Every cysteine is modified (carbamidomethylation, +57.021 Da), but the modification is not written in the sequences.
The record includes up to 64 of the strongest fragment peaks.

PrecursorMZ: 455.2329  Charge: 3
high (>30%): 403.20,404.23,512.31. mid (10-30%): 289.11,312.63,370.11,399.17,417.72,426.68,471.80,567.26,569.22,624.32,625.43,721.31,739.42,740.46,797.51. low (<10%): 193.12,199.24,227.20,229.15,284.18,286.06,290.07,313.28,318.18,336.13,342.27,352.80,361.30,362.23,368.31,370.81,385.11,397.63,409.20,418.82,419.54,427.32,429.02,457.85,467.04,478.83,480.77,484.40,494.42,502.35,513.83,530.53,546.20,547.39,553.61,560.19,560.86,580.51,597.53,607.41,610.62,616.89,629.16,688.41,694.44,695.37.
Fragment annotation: 289.11 y2+; 404.23 y3+; 567.26 y4+; 624.32 y5+; 312.63 y5++; 739.42 y6+; 370.11 y6++; 426.68 y7++; 569.22 y10++; 227.20 b2+; 342.27 b3+; 512.31 b5+; 625.43 b6+; 740.46 b7+; 797.51 b8+; 480.77 b9++; 721.31 y6-H2O+; 361.30 y6-H2O++; 417.72 y7-H2O++; 471.80 b9-H2O++; 199.24 a2+; 399.17 b4+ or b8++
Putative peptide: ILDGLLDGYDNR
Estimated confidence: 99%
Mods: none | Chemical formula: C59H94N16O21 | Theoretical neutral mass: 1362.6779 Da | Precursor error: -0.8 ppm | Explained intensity: 64% | Bond coverage: 8 of 11 | Precursor neutral mass: 1362.677 Da

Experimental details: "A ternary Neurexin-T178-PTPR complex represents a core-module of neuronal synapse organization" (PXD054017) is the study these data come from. The study's record names Mus musculus and Rattus norvegicus. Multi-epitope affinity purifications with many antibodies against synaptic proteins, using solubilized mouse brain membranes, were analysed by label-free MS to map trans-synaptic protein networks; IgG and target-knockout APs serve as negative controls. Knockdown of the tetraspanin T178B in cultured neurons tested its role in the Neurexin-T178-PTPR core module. Sample details: material: brain membrane fraction; treatment: affinity purification with anti-GBRA1; method: Orbitrap Elite, CID top10. Peptides were generated by digestion with trypsin. Fragment tolerance: 0.5 m/z.